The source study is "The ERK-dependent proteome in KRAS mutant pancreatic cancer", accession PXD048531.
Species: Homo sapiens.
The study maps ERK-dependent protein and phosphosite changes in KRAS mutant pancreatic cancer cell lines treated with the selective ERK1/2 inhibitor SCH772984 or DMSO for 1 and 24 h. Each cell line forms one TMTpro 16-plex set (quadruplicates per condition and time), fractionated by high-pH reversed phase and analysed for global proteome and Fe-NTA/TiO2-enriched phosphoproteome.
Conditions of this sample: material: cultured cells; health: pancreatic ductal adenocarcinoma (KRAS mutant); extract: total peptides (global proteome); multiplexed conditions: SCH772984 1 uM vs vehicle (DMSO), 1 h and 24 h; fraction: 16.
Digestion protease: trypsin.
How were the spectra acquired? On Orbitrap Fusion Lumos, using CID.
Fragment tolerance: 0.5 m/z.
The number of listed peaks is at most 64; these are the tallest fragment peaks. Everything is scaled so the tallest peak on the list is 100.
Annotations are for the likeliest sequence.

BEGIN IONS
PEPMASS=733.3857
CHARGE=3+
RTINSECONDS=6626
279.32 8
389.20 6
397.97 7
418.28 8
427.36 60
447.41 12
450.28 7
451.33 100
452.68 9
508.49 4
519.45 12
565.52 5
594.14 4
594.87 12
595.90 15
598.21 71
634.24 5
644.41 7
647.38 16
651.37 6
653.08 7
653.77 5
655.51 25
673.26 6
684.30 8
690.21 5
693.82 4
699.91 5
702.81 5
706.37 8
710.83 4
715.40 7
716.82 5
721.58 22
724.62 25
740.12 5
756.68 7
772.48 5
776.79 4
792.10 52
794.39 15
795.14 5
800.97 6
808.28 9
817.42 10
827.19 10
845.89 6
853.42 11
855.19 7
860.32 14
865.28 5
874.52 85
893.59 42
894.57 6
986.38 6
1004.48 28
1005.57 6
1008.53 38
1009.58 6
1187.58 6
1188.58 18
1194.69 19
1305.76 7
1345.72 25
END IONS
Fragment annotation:
427.36  y5++
447.41  b5++
451.33  y1
519.45  b2
595.90  y7++
598.21  y2 or b7++
647.38  b3
655.51  y3
673.26  b8++
702.81  y9++
772.48  b10++
792.10  b11-H2O++
794.39  b4
800.97  b11++
853.42  y5
874.52  b12++
893.59  b5
894.57  b5 iso1
1004.48  y6
1005.57  y6 iso1
1008.53  b6
1009.58  b6 iso1
1194.69  b7
1305.76  y8
1345.72  b8
Rank 1: [+304.2071]-TIQFVDWC[+47.9847]PTGFK[+304.2071]
Reliability: 0.90
Modified residues: a TMTpro tag on the N-terminus, trioxidation on C8 and a TMTpro tag on K13 | Chemical formula: C89[13C]14H154N18[15N]4O28S | Monoisotopic mass: 2197.1375 Da | Residues the ladder does not order: T1-I2, P9-T10